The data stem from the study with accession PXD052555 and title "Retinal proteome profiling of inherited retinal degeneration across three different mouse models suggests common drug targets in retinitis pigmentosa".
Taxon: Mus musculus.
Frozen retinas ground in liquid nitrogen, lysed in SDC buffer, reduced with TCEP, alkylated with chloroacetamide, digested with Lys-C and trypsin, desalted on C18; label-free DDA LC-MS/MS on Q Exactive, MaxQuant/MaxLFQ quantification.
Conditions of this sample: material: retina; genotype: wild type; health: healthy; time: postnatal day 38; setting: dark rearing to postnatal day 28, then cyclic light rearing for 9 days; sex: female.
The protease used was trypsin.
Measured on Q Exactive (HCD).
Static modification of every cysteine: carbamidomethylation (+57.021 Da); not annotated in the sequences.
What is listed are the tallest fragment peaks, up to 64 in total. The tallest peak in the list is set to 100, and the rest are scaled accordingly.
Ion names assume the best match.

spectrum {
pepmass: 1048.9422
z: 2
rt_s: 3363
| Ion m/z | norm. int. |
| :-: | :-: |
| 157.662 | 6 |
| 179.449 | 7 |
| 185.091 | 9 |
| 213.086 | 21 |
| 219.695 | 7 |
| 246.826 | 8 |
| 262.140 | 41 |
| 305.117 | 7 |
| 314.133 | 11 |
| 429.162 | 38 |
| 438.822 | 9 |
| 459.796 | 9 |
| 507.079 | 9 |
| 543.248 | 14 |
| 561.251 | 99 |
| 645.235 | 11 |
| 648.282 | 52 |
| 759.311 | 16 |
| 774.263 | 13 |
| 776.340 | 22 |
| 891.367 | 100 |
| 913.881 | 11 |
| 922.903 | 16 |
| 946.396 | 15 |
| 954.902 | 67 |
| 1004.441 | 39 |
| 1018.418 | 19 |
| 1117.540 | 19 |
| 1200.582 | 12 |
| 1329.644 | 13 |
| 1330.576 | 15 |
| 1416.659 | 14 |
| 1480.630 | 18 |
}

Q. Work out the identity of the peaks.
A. 262.140 -> y2; 561.251 -> y5; 648.282 -> y6; 776.340 -> y7; 891.367 -> y8; 1117.540 -> y10; 954.902 -> y17++; 759.311 -> y7-NH3; 922.903 -> y17-CH4SO++; 946.396 -> y17-NH3++; 185.091 -> internal SP; 213.086 -> internal PD; 314.133 -> internal PDT; 429.162 -> internal PDTD; 645.235 -> internal PDTDSE

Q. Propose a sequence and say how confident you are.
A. TSPDTDSEM[Oxidation]LIDQSPSDDK (99%)

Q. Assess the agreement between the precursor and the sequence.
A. Expected m/z 1048.9442; deviation -2.0 ppm.

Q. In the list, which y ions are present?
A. y2, y5, y6, y7, y8, y10 and y17.